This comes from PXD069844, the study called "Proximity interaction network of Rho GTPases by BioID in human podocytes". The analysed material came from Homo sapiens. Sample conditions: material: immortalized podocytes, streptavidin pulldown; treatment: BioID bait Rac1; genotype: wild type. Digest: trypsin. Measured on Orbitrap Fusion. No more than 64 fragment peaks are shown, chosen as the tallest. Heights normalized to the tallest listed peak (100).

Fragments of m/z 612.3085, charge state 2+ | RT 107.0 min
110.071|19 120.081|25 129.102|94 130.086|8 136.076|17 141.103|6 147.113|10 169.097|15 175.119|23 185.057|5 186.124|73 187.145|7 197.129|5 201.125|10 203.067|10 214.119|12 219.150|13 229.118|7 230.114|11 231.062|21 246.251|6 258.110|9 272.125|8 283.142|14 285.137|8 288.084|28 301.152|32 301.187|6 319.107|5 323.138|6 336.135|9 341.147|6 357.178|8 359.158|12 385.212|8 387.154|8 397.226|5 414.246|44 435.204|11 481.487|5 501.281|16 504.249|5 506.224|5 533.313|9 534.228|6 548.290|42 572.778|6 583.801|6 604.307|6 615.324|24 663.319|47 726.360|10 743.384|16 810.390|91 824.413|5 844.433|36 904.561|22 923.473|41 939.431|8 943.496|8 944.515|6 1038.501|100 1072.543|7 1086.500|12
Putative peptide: GKDLFDLVC(cm)R
Conf.: confident
PTMs: carboxymethylation on C9
Elemental formula: C53H86N14O17S
Precursor error: +0.7 ppm
Explained intensity: 47%
Bonds covered: 9 of 9
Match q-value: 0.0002
Protein: Merlin (NF2, P35240)
Location: 43-52
Residues the ladder does not order: none
Interpreted peaks: {"y8": 1038.501, "y6": 810.390, "b2": 186.124, "y5": 663.319, "y4": 548.290, "y7": 923.473, "b3": 301.152, "imm. F": 120.081, "y1": 175.119, "b2-NH3": 169.097, "b3-H2O": 283.142, "y3": 435.204, "internal-DL-CO": 201.125, "y2": 336.135, "internal-DL": 229.118, "y9++": 583.801, "y2-NH3": 319.107}
Likely also present: DDGVFVQEVTQNSPAAR [z=3] - b2 231.062, b3 288.084, b4 387.154, y4 414.246, y5 501.281, y6 615.324, y7 743.384, y8 844.433, y9 943.496, y10 1072.543